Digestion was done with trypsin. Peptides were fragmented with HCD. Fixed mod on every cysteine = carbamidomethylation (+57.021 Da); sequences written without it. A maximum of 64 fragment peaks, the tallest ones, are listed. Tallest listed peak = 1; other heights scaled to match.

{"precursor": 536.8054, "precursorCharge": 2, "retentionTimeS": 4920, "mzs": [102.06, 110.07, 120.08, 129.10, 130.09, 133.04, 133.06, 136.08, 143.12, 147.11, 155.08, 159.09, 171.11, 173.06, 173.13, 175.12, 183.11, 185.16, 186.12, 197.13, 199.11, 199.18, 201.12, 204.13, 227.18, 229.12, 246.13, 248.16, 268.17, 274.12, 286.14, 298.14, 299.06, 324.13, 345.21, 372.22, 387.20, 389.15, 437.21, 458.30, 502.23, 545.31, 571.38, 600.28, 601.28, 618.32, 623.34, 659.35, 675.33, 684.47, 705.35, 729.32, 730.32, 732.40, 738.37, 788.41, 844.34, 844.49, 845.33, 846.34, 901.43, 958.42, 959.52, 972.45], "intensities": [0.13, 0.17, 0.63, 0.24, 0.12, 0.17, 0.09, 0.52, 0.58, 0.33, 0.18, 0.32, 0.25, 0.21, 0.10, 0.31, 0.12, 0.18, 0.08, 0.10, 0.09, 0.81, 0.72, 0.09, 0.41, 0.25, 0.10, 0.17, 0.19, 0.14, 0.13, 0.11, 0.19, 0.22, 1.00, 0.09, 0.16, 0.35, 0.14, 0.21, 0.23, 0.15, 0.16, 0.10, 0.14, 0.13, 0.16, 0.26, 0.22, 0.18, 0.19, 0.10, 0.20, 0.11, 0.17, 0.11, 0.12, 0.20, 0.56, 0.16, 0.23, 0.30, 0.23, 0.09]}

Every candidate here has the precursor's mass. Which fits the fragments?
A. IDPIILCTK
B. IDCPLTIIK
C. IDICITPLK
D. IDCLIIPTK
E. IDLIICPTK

Option D. Matched b and y fragment ions: 5 for A, 6 for B, 7 for C, 11 for D and 7 for E.

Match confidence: 99%
Ion assignments: {"129.10": "y(1)-H2O", "130.09": "y(1)-NH3", "133.04": "imm C(cam)", "147.11": "y(1)", "201.12": "a(2)", "229.12": "b(2)", "248.16": "y(2)", "345.21": "y(3)", "387.20": "int(CLI)", "389.15": "b(3)", "458.30": "y(4)", "502.23": "b(4)", "571.38": "y(5)", "684.47": "y(6)", "844.49": "y(7)", "959.52": "y(8)"}